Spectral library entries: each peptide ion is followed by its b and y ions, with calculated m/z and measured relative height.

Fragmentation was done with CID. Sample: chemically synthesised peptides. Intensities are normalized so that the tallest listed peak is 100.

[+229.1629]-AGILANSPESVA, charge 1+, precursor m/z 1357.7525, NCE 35
471.3128:31.0 b3
502.2508:3.0 y5
584.3969:48.0 b4
589.2828:1.0 y6
655.4340:46.0 b5
769.4769:78.0 b6
856.5090:100.0 b7
887.4469:1.0 y9
953.5618:2.0 b8
1057.5524:2.0 y11
1082.6044:46.0 b9
1169.6364:73.0 b10
1268.7048:89.0 b11

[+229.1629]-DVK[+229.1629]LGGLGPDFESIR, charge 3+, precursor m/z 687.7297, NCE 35
345.1971:14.0 b1
375.2350:18.0 y3
401.2654:11.0 b3 2+
432.2165:1.0 y7 2+
444.2656:16.0 b2
457.8074:17.0 b4 2+
460.7273:1.0 y8 2+
486.3181:12.0 b5 2+
504.2776:3.0 y4
514.8289:27.0 b6 2+
571.3709:33.0 b7 2+
599.8817:28.0 b8 2+
648.4080:3.0 b9 2+
651.3461:81.0 y5
705.9215:100.0 b10 2+
766.3730:3.0 y6
779.4557:9.0 b11 2+
801.5234:5.0 b3
809.4617:5.0 y13 2+
843.9770:30.0 b12 2+
858.9959:35.0 y14 2+
863.4258:12.0 y7
887.4930:22.0 b13 2+
914.6075:2.0 b4
920.4472:23.0 y8
944.0350:13.0 b14 2+
971.6290:1.0 b5
1028.6505:2.0 b6
1033.5312:4.0 y9
1090.5527:5.0 y10
1141.7345:2.0 b7
1147.5742:10.0 y11
1198.7560:1.0 b8
1260.6583:4.0 y12

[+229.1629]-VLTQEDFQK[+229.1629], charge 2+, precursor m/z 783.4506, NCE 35
329.2386:34.0 b1
376.2757:19.0 y1
442.3227:32.0 b2
504.3343:11.0 y2
543.3704:15.0 b3
651.4027:100.0 y3
671.4290:10.0 b4
766.4297:23.0 y4
800.4716:19.0 b5
895.4723:13.0 y5
915.4985:79.0 b6
1023.5308:17.0 y6
1062.5669:7.0 b7
1124.5785:34.0 y7
1190.6255:12.0 b8
1237.6626:32.0 y8

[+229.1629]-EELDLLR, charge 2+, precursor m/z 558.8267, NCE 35
175.1190:7.0 y1
288.2030:1.0 y2
359.2128:4.0 b1
401.2871:63.0 y3
488.2554:9.0 b2
516.3140:2.0 y4
601.3395:4.0 b3
629.3981:8.0 y5
716.3664:100.0 b4
758.4407:6.0 y6
829.4504:26.0 b5
942.5345:17.0 b6

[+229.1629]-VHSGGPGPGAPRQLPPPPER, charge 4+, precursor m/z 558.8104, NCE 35
175.1190:2.0 y1
233.6524:3.0 b2 2+
249.6372:2.0 y4 2+
277.1684:3.0 b3 2+
298.1635:4.0 y5 2+
305.6791:4.0 b4 2+
329.2386:5.0 b1
334.1899:16.0 b5 2+
346.6899:19.0 y6 2+
382.7163:7.0 b6 2+
401.2143:3.0 y3
403.2320:8.0 y7 2+
411.2270:31.0 b7 2+
433.9088:3.0 b12 3+
438.9141:1.0 y12 3+
459.7534:2.0 b8 2+
466.2975:18.0 b2
467.2613:5.0 y8 2+
471.2650:27.0 y13 3+
476.5950:7.0 b13 3+
488.2641:4.0 b9 2+
490.2722:1.0 y14 3+
498.2671:10.0 y4
514.2897:38.0 b14 3+
522.6231:48.0 y15 3+
523.7827:9.0 b10 2+
541.6302:11.0 y16 3+
545.3118:1.0 y9 2+
546.6406:13.0 b15 3+
578.9916:3.0 b16 3+
589.6481:5.0 y18 3+
593.8382:17.0 y10 2+
595.3198:17.0 y5
610.3510:8.0 b4
611.3425:3.0 b17 3+
629.3568:6.0 y11 2+
635.3344:3.0 y19 3+
643.6934:1.0 b18 3+
650.3596:3.0 b12 2+
657.8675:18.0 y12 2+
667.3725:29.0 b5
686.7076:3.0 b19 3+
692.3726:19.0 y6
706.3939:100.0 y13 2+
714.3889:5.0 b13 2+
734.9046:43.0 y14 2+
770.9309:22.0 b14 2+
783.4310:26.0 y15 2+
805.4567:1.0 y7
811.9417:12.0 y16 2+
819.4573:2.0 b15 2+
821.4467:7.0 b7
840.4525:11.0 y17 2+
883.9684:4.0 y18 2+
933.5153:1.0 y8

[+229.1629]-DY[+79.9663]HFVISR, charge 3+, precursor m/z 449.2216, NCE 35
175.1190:4.0 y1
262.1510:7.0 y2
311.1896:2.0 y5 2+
345.1971:43.0 b1
363.1465:100.0 b3 2+
375.2350:54.0 y3
379.7190:3.0 y6 2+
436.6807:38.0 b4 2+
474.3035:67.0 y4
486.2149:24.0 b5 2+
501.2339:51.0 y7 2+
542.7570:5.0 b6 2+
586.2729:2.0 b7 2+
588.2268:4.0 b2
621.3719:50.0 y5
725.2857:34.0 b3

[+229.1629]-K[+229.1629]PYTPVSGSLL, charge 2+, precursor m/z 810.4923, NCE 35
476.2715:3.0 y5
523.3259:4.0 b5 2+
572.8602:26.0 b6 2+
587.4281:44.0 b1
616.3762:28.0 b7 2+
644.8869:30.0 b8 2+
672.3926:18.0 y7
688.4030:100.0 b9 2+
744.9449:99.0 b10 2+
773.4404:4.0 y8
847.5442:6.0 b3
948.5919:27.0 b4
1033.5564:21.0 y10
1144.7130:18.0 b6
1231.7451:3.0 b7
1288.7666:2.0 b8
1375.7986:2.0 b9

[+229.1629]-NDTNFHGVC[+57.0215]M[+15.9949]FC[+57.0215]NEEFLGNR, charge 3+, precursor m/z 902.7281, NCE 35
346.1833:25.0 y3
459.2674:66.7 y4
479.7326:25.0 b6 2+
508.2434:66.7 b7 2+
557.7776:75.0 b8 2+
560.2878:8.3 b3
606.3358:58.3 y5
637.7929:50.0 b9 2+
643.2852:16.7 y10 2+
674.3307:33.3 b4
711.3106:25.0 b10 2+
735.3784:33.3 y6
784.8448:33.3 b11 2+
796.8182:16.7 y12 2+
821.3991:100.0 b5
864.4210:41.7 y7
874.8631:33.3 y14 2+
921.8816:16.7 b13 2+
943.3926:33.3 y15 2+
958.4580:58.3 b6
978.4639:25.0 y8
986.4029:41.7 b14 2+
1016.9268:16.7 y16 2+
1050.9242:41.7 b15 2+
1114.5479:16.7 b8
1124.4584:66.7 b16 2+
1138.4946:41.7 y9
1181.0005:41.7 b17 2+
1181.9856:16.7 y19 2+
1266.5326:8.3 b19 2+
1274.5785:33.3 b9
1285.5630:41.7 y10
1592.6290:25.0 y12
1748.7189:16.7 y14

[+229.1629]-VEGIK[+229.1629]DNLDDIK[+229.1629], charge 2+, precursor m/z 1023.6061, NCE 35
329.2386:4.5 b1
376.2757:32.6 y1
458.2812:14.6 b2
489.3598:100.0 y2
515.3027:6.7 b3
550.8394:6.7 b6 2+
604.3867:60.7 y3
628.3867:5.6 b4
709.9164:5.6 y8 2+
719.4137:9.0 y4
721.9164:24.7 b9 2+
766.4584:1.1 y9 2+
779.4299:54.0 b10 2+
794.9692:39.3 y10 2+
832.4977:5.6 y5
835.9719:10.1 b11 2+
859.4905:15.7 y11 2+
946.5406:97.8 y6
985.6447:15.7 b5
1061.5676:14.6 y7
1100.6716:89.9 b6
1214.7145:6.7 b7
1327.7986:7.9 b8
1418.8256:11.2 y8
1442.8256:74.2 b9
1531.9095:1.1 y9
1557.8524:92.1 b10
1588.9310:12.4 y10
1670.9365:13.5 b11
1717.9736:5.6 y11

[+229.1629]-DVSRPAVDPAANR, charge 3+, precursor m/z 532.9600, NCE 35
175.1190:6.0 y1
264.6481:2.0 y5 2+
344.2030:33.0 b4 2+
345.1971:19.0 b1
360.1990:2.0 y3
371.6957:4.0 y7 2+
392.7294:1.0 b5 2+
428.2479:7.0 b6 2+
431.2361:2.0 y4
444.2656:8.0 b2
455.7407:3.0 y9 2+
477.7821:11.0 b7 2+
528.2889:100.0 y5
535.2956:23.0 b8 2+
577.3073:1.0 y11 2+
583.8220:2.0 b9 2+
619.3406:8.0 b10 2+
626.8415:13.0 y12 2+
643.3158:6.0 y6
654.8591:15.0 b11 2+
687.3987:4.0 b4
711.8806:11.0 b12 2+
742.3842:3.0 y7
910.4741:11.0 y9

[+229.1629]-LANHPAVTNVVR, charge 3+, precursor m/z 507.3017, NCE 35
175.1190:2.0 y1
333.2003:14.0 b4 2+
373.2558:1.0 y3
381.7266:2.0 b5 2+
414.2914:1.0 b2
417.2452:14.0 b6 2+
428.2560:100.0 y8 2+
466.7794:4.0 b7 2+
487.2987:4.0 y4
528.3343:18.0 b3
574.3247:2.0 b9 2+
588.3464:14.0 y5
589.3254:6.0 y11 2+
623.8589:4.0 b10 2+
665.3932:48.0 b4
673.3931:3.0 b11 2+
687.4148:23.0 y6
758.4519:10.0 y7
855.5047:16.0 y8

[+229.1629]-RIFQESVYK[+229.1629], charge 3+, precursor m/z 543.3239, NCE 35
188.6415:2.0 y1 2+
193.6393:5.0 b1 2+
250.1813:2.0 b2 2+
270.1732:4.0 y2 2+
319.7074:1.0 y3 2+
323.7155:10.0 b3 2+
376.2757:77.0 y1
386.2713:6.0 b1
387.7448:23.0 b4 2+
452.2661:96.0 b5 2+
491.7740:2.0 y6 2+
495.7821:100.0 b6 2+
499.3554:4.0 b2
539.3391:91.0 y2
545.3163:3.0 b7 2+
626.8480:34.0 b8 2+
638.4075:51.0 y3
646.4238:8.0 b3
725.4395:80.0 y4
774.4824:6.0 b4
854.4821:17.0 y5
903.5250:11.0 b5
982.5406:2.0 y6
990.5570:13.0 b6
1089.6254:12.0 b7
1129.6091:2.0 y7
1252.6887:4.0 b8

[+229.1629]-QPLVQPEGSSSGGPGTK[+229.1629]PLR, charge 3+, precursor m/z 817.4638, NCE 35
358.2288:22.0 b1
371.7605:1.0 y4 2+
385.2558:6.0 y3
455.2816:2.0 b2
499.3214:5.0 y7 2+
527.8322:3.0 y8 2+
556.3429:4.0 y9 2+
568.3656:7.0 b3
599.8589:3.0 y10 2+
643.3749:3.0 y11 2+
667.4340:13.0 b4
686.8909:2.0 y12 2+
715.4017:26.0 y13 2+
742.5137:3.0 y4
779.9230:1.0 y14 2+
795.4926:28.0 b5
828.4493:14.0 y15 2+
843.5613:1.0 y5
892.5453:8.0 b6
900.5828:1.0 y6
942.0128:8.0 y17 2+
997.6356:4.0 y7
998.5549:5.0 y18 2+
1021.5880:6.0 b7
1033.5677:7.0 b17 2+
1047.0813:100.0 y19 2+
1054.6571:3.0 y8
1078.6094:1.0 b8
1111.6785:8.0 y9
1138.6362:8.0 b19 2+
1165.6415:1.0 b9
1198.7106:3.0 y10
1285.7426:2.0 y11
1429.7960:3.0 y13
1453.7484:2.0 b13
1655.8914:7.0 y15
1708.8704:1.0 b16

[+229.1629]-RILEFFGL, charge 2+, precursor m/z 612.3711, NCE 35
189.1234:4.8 y2
336.1918:6.5 y3
371.2447:37.1 b4 2+
386.2713:8.1 b1
444.7789:43.6 b5 2+
483.2602:6.5 y4
499.3554:24.2 b2
518.3130:58.1 b6 2+
546.8238:100.0 b7 2+
725.3868:6.5 y6
741.4821:16.1 b4
888.5505:24.2 b5
1035.6189:12.9 b6
1092.6404:8.1 b7